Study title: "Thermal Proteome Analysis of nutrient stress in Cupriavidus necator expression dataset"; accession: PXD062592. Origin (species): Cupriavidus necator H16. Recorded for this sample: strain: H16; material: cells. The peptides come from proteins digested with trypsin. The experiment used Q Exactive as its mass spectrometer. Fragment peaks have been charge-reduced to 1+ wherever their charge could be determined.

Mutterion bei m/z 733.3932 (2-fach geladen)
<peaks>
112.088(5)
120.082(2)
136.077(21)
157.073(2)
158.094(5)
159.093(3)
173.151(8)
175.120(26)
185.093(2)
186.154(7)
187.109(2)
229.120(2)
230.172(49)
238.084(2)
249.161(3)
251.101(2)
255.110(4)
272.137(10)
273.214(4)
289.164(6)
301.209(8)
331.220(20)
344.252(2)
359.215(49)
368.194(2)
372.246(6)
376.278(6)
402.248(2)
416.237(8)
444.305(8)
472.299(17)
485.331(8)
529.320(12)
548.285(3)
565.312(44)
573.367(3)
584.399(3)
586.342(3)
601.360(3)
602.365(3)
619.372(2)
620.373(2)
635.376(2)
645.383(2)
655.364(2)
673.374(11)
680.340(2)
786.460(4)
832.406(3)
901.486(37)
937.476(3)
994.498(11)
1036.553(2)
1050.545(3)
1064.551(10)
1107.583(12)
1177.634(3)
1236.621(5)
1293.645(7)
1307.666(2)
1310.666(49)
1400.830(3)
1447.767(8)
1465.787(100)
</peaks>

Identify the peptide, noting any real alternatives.
(tmt)-EIGGSIDYINR
Match probability: 0.99

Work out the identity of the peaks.
112.09: imm R-NH3, 136.08: imm Y, 158.09: y1-NH3+, 175.12: y1+, 229.12: internal ID, 230.17: tag ion, 272.14: y2-NH3+, 289.16: y2+, 331.22: a1+, 359.22: b1+, 402.25: y3+, 444.31: a2+, 472.30: b2+, 529.32: b3+, 548.29: y4-NH3+, 565.31: y4+, 586.34: b4+, 645.38: a5+, 655.36: b5-H2O+, 673.37: b5+, 680.34: y5+, 786.46: b6+, 901.49: b7+, 937.48: y8+, 994.50: y9+, 1036.55: a8+, 1064.55: b8+, 1107.58: y10+, 1177.63: b9+, 1465.79: precursor+

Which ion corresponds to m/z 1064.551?
The peak at m/z 1064.551 is b8+: the first 8 residues (EIGGSIDY), charge 1+.

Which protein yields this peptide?
Glycoside-hydrolase family GH114 TIM-barrel domain-containing protein (H16_B2204, Q0JZ38), residues 644 to 654; it is shared, with other genes numbering 1.

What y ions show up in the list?
y1, y2, y3, y4, y5, y8, y9 and y10.

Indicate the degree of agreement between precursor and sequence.
From the calculated m/z, 733.3961, an error of -3.9 ppm follows.